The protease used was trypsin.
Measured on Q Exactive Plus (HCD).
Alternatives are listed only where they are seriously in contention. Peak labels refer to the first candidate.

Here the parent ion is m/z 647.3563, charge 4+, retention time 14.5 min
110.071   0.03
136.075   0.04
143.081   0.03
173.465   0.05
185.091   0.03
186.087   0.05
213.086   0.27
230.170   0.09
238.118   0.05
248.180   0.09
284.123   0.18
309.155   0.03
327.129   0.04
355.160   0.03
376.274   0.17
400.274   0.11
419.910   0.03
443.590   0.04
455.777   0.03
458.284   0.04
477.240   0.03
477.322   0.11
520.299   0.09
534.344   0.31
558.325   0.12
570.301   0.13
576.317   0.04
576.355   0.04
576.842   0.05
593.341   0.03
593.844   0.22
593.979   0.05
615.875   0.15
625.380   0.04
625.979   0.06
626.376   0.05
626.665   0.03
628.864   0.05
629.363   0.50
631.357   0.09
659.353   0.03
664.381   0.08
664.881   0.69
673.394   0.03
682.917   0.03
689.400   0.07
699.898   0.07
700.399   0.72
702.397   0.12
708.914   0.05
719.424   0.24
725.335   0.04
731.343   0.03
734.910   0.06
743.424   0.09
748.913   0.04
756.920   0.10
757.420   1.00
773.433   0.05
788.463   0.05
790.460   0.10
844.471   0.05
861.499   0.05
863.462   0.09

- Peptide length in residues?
  Residues: 20.

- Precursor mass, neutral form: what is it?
  (m/z − 1.00728) × 4 = 2585.396 Da.

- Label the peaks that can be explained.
  757.420 = b_11++; 700.399 = b_10++; 664.881 = b_9++; 629.363 = b_8++; 534.344 = y_3; 213.086 = internal PD; 719.424 = y_5; 593.844 = b_7++; 284.123 = internal PDA; 376.274 = y_1; 702.397 = y_5-NH3; 558.325 = b_6++; 477.322 = y_2; 790.460 = y_6; 230.170 = intact tag; 631.357 = y_4-NH3; 863.462 = b_13++; 186.087 = internal AN; 773.433 = y_6-NH3; 861.499 = y_7; 844.471 = y_7-NH3; 327.129 = internal NPD; 748.913 = b_11-NH3++; 458.284 = b_4++; 355.160 = internal PDAA; 143.081 = internal AA; 185.091 = internal PD-CO

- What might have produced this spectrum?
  {"[TMT6plex]-AK[TMT6plex]QEAEAAAANPDAAANGTK[TMT6plex]": 0.99}